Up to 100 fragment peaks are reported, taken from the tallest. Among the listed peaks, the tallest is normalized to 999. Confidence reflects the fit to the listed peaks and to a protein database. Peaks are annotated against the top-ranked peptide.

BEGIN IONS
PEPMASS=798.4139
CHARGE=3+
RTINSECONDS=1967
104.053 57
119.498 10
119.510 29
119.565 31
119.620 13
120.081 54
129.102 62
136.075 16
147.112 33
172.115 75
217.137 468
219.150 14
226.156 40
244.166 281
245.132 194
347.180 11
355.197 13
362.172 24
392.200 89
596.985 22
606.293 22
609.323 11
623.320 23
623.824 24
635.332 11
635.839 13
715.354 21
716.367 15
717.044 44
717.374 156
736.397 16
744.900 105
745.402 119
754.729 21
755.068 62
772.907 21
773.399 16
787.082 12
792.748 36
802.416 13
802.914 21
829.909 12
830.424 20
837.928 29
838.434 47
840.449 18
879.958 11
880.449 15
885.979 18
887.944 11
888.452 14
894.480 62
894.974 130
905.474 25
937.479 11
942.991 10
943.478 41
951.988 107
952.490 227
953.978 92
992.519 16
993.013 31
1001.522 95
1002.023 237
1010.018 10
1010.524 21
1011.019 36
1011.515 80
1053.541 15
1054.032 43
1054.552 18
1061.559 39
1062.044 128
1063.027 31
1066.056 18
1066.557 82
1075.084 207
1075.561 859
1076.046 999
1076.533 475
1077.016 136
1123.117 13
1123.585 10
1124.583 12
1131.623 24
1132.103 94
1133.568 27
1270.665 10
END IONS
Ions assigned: y1 = 147.112, y2 = 244.166, y7 = 715.354, y14^2+ = 744.900, y15^2+ = 802.416, y16^2+ = 837.928, y17^2+ = 894.480, y18^2+ = 951.988, y19^2+ = 1001.522, y20^3+ = 717.044, y21^3+ = 754.729, b2 = 245.132, b3 = 392.200, b5 = 606.293, b19^2+ = 1011.019, y1-H2O = 129.102, y2-H2O = 226.156, y3-H2O = 355.197, y14-NH3^2+ = 736.397, y18-H2O^2+ = 942.991, y18-NH3^2+ = 943.478, y19-H2O^2+ = 992.519, y19-NH3^2+ = 993.013, y20-H2O^2+ = 1066.056, y20-NH3^2+ = 1066.557, b16-NH3^2+ = 879.958, b19-H2O^2+ = 1002.023, a2 = 217.137, parent-NH3^3+ = 792.748, int FVD = 362.172, immonium M = 104.053, immonium F = 120.081, y14^2+ isotope = 745.402, y15^2+ isotope = 802.914, y16^2+ isotope = 838.434, y17^2+ isotope = 894.974, y18^2+ isotope = 952.490, b19^2+ isotope = 1011.515
Peptide: MIFVDLADGRSFAVRPSGTEPK (0.99)
Modified residues: none
Chemical formula: C106H169N29O32S
Mass error: -0.4 ppm
Intensity explained: 43%
Cleavages seen: 12 of 21
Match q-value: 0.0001
Organism: Akkermansia muciniphila
Stretches of unproven order: G9-R15, P16-T19

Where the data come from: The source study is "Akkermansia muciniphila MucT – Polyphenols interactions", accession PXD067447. Origin (species): Akkermansia muciniphila ATCC BAA-835. The sample: strain: MucT (ATCC BAA-835); material: cells; medium: basal medium; treatment: vehicle control; time: 12 h. The proteins underwent trypsin digestion. These are HCD spectra acquired on Orbitrap Exploris 480.